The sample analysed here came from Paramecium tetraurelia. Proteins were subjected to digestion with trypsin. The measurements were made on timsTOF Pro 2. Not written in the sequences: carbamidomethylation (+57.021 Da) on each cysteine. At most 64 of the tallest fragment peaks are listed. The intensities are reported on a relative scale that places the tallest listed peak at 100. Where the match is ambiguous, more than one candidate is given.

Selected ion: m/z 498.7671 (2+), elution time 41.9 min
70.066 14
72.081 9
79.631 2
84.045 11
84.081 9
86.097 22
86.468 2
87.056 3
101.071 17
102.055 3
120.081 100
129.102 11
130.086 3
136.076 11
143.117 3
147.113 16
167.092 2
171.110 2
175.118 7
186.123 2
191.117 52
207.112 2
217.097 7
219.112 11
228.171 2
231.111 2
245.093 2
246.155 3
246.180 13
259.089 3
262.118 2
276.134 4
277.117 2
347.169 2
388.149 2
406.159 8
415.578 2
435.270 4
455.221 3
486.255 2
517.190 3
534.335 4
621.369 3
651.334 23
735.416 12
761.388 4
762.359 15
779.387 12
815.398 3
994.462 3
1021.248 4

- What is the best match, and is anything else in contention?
  FNNSVFIR 0.95

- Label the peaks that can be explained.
  175.118 [y1], 435.270 [y3], 534.335 [y4], 621.369 [y5], 735.416 [y6], 262.118 [b2], 245.093 [b2-NH3], 72.081 [imm V], 86.097 [imm L/I], 87.056 [imm N], 120.081 [imm F]

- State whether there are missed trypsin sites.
  There are none.